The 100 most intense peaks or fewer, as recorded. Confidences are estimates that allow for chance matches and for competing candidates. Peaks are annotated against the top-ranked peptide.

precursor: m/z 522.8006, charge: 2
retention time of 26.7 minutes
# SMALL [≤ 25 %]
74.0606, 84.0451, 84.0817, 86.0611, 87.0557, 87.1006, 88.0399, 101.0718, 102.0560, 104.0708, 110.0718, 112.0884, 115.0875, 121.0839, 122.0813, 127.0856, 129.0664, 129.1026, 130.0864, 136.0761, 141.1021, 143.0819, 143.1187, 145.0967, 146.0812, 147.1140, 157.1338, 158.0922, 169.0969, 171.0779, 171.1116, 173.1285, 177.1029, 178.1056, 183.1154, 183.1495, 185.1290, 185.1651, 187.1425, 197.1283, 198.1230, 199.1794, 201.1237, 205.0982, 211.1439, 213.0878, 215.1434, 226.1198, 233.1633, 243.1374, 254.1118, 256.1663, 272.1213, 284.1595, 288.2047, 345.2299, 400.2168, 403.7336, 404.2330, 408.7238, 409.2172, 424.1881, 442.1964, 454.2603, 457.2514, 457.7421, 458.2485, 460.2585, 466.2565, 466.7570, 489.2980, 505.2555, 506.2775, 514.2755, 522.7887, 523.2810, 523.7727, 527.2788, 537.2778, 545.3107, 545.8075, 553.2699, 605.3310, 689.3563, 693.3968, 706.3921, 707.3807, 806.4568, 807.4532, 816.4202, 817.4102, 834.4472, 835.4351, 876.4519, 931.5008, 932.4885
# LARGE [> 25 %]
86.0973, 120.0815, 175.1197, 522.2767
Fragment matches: 74.06 imm T, 84.05 imm Q-NH3, 86.10 imm L/I, 87.10 imm L/I+i, 101.07 imm Q, 112.09 imm R-NH3, 158.09 y1-NH3, 175.12 y1, 183.15 a2, 211.14 b2, 408.72 y6-H2O^2, 409.22 y6-NH3^2, 457.25 y7-H2O^2, 457.74 y7-NH3^2, 466.26 y7^2, 466.76 y7^2+i, 506.28 y3, 514.28 parent-NH3^2, 605.33 y4, 689.36 y5-NH3, 706.39 y5, 817.41 y6-NH3, 834.45 y6, 931.50 y7
First choice: IPQTVLW(diox)R, fairly high
Matched intensity: 35%
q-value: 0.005

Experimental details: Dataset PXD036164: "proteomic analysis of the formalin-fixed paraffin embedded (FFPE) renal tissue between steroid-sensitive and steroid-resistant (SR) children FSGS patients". Organism: Homo sapiens. Enzyme: trypsin. Acquired on Q Exactive HF with HCD.